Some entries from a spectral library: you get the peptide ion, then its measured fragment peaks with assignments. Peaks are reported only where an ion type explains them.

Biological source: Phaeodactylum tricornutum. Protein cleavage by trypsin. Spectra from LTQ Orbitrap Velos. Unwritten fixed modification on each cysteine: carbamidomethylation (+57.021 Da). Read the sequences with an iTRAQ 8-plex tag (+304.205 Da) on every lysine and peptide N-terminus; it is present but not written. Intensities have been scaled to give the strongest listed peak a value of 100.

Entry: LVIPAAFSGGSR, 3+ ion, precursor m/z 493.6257
141.10  21 PA-CO internal
169.10  29 PA internal
175.12  16 y1
240.13  17 PAA internal
244.14  7 y2-H2O
319.17  4 y3
376.19  12 y4
390.30  7 a1
416.70  2 y9-NH3^2
418.29  78 b1
425.21  15 y9^2
445.22  5 y5-H2O
463.23  28 y5
489.37  10 a2
517.36  100 b2
602.45  5 a3
610.28  23 y6
630.45  43 b3
681.33  40 y7
752.37  32 y8
798.53  3 b5
831.41  4 y9-H2O
832.39  3 y9-NH3
849.42  57 y9
869.58  5 b6
Certainty: 99%

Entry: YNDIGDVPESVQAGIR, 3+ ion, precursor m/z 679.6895
102.06  3 immonium E
136.08  6 immonium Y
175.12  9 y1
199.11  11 PE-CO internal
227.10  12 PE internal
230.08  3 ND internal
286.14  3 DIG internal
296.12  3 PES-H2O internal
314.14  7 PES internal
345.22  4 y3
416.26  6 y4
440.27  2 a1
468.27  16 b1
469.75  3 y9-H2O^2
478.76  30 y9^2
544.32  11 y5
582.32  7 b2
643.39  7 y6
697.34  47 b3
730.42  29 y7
810.42  6 b4
841.46  2 y8-H2O
859.46  21 y8
867.46  3 b5
939.49  4 y9-NH3
956.52  100 y9
965.45  2 b6-NH3
982.47  83 b6
1055.58  3 y10
1081.54  16 b7
1170.62  2 y11
1227.63  6 y12
Certainty: 99%

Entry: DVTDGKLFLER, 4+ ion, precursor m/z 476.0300
175.12  10 y1
304.16  6 y2
339.20  7 y5^2
417.25  24 y3
420.24  73 b1
471.53  27 p-H2O^4
519.30  47 b2
564.31  55 y4
583.86  50 y7^2
603.85  6 b6-H2O^2
612.85  57 b6^2
620.35  7 b3
641.37  100 y8^2
669.39  14 b7^2
677.40  28 y5
682.90  12 y9-H2O^2
691.90  60 y9^2
Certainty: 99%

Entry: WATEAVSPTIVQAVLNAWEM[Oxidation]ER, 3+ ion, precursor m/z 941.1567
171.11  8 AV internal
175.12  17 y1
181.10  19 PT-H2O internal
199.11  9 PT internal
228.13  21 VQ internal
268.13  24 SPT-H2O internal
284.19  10 AVL internal
286.14  9 SPT internal
299.17  18 VQA internal
305.21  8 tag ion
491.29  9 b1
562.33  13 b2
580.24  12 y4
766.32  20 y5
773.36  10 y6-CH4SO
792.42  19 b4
837.35  12 y6
863.45  47 b5
887.40  36 y7-CH4SO
951.40  47 y7
962.52  93 b6
1000.48  36 y8-CH4SO
1031.54  22 b7-H2O
1049.55  100 b7
1064.48  43 y8
1099.55  20 y9-CH4SO
1163.55  25 y9
1170.59  24 y10-CH4SO
1229.64  32 b9-H2O
1234.58  38 y10
1247.65  37 b9
1298.65  18 y11-CH4SO
1360.73  17 b10
1362.64  25 y11
1397.71  10 y12-CH4SO
1459.82  14 b11
1461.71  13 y12
Certainty: 99%

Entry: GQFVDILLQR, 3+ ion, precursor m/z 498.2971
101.07  6 immonium Q
158.09  2 y1-NH3
175.12  20 y1
199.18  4 IL-CO internal
201.12  11 DI-CO internal
215.10  4 VD internal
227.18  3 IL internal
229.12  8 DI internal
242.15  4 LQ internal
286.15  10 y2-NH3
303.18  11 y2
342.20  8 DIL internal
362.17  6 FVD internal
362.23  22 b1
399.23  7 y3-NH3
416.26  40 y3
462.30  14 a2
490.29  96 b2
512.32  3 y4-NH3
529.34  52 y4
609.36  19 a3
620.33  5 b3-NH3
637.36  66 b3
642.43  36 y5
736.42  6 b4
739.45  4 y6-H2O
740.42  4 y6-NH3
757.46  100 y6
834.42  3 b5-NH3
851.45  39 b5
856.52  22 y7
964.53  5 b6
1003.59  7 y8
Certainty: 99%